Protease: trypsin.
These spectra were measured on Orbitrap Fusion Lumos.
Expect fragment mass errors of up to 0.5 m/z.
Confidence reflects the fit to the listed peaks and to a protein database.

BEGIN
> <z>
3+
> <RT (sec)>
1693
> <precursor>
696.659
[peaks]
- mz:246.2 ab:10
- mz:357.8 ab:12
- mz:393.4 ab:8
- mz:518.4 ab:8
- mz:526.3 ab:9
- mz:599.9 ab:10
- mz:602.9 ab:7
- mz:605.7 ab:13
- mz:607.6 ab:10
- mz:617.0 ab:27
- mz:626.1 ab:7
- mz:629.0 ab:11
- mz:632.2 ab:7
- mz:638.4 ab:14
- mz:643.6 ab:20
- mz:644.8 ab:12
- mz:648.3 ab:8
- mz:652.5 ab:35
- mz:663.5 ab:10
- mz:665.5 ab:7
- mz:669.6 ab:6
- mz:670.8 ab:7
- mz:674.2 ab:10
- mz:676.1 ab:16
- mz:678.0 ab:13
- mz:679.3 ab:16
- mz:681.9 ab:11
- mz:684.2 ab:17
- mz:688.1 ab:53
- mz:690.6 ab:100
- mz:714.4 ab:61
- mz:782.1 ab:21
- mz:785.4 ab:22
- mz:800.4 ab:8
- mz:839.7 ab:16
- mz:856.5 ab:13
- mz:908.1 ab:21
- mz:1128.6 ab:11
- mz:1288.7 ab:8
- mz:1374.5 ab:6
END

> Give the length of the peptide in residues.
Length: 18 residues.

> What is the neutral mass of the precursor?
Computed: 2086.955 Da. Method: (m/z − 1.00728) × 3.

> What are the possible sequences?
C(+57.02)IHDHHC(+57.02)GSQAAPVKQSR
Est. probability: 99%

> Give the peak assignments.
- 246.2: a2
- 357.8: y6²⁺ or y10³⁺
- 393.4: y7²⁺
- 518.4: y4
- 526.3: b4
- 605.7: y16³⁺
- 617.0: b10²⁺
- 643.6: y17³⁺ or b11-H2O²⁺
- 652.5: b11²⁺
- 688.1: b12²⁺
- 690.6: precursor-H2O³⁺
- 714.4: y6
- 782.1: y14²⁺
- 785.4: y7
- 800.4: b6
- 839.7: y15²⁺
- 856.5: y8
- 908.1: y16²⁺
- 1128.6: y11
- 1288.7: y12
- 1374.5: b12

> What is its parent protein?
Neuropilin and tolloid-like protein 2 isoform X1 (NETO2, A0ABM5ETL5), residues 433 to 450.

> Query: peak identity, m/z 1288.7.
m/z 1288.7 is due to y12, that is, the last 12 residues (CGSQAAPVKQSR), charge 1+.

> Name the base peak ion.
The identity of the m/z 690.6 peak is precursor-H2O³⁺: the whole peptide after loss of water.